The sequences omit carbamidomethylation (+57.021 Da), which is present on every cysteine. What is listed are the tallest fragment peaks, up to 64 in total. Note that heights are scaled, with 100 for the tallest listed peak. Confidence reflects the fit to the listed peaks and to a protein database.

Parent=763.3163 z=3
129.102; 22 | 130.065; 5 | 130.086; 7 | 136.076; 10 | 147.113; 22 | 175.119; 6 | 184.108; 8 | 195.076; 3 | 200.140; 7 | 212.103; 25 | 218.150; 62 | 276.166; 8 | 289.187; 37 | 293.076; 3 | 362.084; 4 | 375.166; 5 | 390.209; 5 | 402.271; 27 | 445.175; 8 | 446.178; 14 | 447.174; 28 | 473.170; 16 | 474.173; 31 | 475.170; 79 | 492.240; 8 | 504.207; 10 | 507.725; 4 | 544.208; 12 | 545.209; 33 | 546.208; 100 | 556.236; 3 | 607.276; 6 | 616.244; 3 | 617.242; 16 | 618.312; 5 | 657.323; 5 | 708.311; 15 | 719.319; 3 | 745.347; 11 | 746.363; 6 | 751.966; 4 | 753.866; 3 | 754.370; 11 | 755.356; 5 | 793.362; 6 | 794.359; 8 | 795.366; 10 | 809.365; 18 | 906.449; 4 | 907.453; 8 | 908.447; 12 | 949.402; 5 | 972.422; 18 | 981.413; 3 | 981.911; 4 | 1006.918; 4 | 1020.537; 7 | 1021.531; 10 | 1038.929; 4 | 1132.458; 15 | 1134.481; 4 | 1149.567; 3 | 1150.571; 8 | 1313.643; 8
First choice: NPDNERM[+15.9949]PWCYTTDSETR [very strong]
Modifications: oxidation on M7
Chemical formula: C93H138N28O36S2
Theoretical neutral mass: 2286.9270 Da
Precursor mass error: +0.0 ppm
Explained intensity: 18%
Protein match: Plasminogen (plg, A0A8C4EPU0)
Species: Dicentrarchus labrax
Peak assignments: 212.103 is b2 | 972.422 is y8 | 809.365 is y7 | 1132.458 is y9 | 708.311 is y6 | 136.076 is Y immonium | 276.166 is y2 | 492.240 is y4 | 184.108 is a2 | 607.276 is y5 | 175.119 is y1 | 1006.918 is y16-CH4SO++ | 981.911 is y15++ 13C | 1038.929 is y16++ | 195.076 is b2-NH3 | 981.413 is y15++

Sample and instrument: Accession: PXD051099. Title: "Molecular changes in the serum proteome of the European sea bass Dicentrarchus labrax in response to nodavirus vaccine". The sample was obtained from Dicentrarchus labrax. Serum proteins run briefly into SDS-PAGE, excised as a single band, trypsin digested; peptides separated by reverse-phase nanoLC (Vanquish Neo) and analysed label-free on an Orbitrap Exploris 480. The sample: material: blood serum. Protease used: trypsin. Instrument for these spectra: Orbitrap Exploris 480.